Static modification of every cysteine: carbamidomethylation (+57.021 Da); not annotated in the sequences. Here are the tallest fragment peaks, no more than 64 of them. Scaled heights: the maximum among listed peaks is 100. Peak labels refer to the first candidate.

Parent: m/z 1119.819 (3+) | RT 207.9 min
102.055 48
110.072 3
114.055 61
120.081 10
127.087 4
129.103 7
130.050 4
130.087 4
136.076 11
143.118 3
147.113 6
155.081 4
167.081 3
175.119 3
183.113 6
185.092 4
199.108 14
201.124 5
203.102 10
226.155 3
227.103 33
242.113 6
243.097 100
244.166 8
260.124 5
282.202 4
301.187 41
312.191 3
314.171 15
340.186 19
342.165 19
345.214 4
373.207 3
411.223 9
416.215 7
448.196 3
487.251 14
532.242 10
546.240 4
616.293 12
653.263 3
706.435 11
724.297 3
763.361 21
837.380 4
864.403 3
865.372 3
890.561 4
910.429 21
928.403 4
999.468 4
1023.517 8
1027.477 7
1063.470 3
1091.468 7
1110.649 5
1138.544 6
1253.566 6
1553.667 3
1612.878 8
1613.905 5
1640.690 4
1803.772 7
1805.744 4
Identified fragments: 147.113 y1 +K | 244.166 y2 +P | 301.187 y3 +G | 416.215 y4 +D | 487.251 y5 +A | 616.293 y6 +E | 763.361 y7 +F | 910.429 y8 +F | 1023.517 y9 +L | 1138.544 y10 +D | 1253.566 y11 +D | 1553.667 b14 | 1803.772 b16 +YS | 129.103 y1-H2O | 130.087 y1-NH3 | 226.155 y2-H2O | 314.171 ELA internal | 340.186 PEL internal | 411.223 PELA internal | 102.055 imm. E | 120.081 imm. F | 136.076 imm. Y
Sequence: MAEVPELASEMMAYYSGNEDDLFFEADGPK selected as M+1 90%
Elemental formula: C147H214N32O52S3
Matched intensity: 42%
Bond coverage: 13 of 29
From protein: Interleukin-1 beta (IL1B, P01584)
Location: 1-30
Measured neutral mass: 3356.435 Da (M+1 peak)
Order not fixed by the main ion series: M1-Y14, Y15-S16, G17-E19

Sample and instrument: Derived from Homo sapiens. Conditions of this sample: material: peripheral blood mononuclear cells; treatment: inflammatory stimulation; extract: cytoplasmic protein fraction; method: Q Exactive, shotgun LC-MS/MS. Peptides were produced with trypsin as the protease. Spectra were acquired by HCD fragmentation.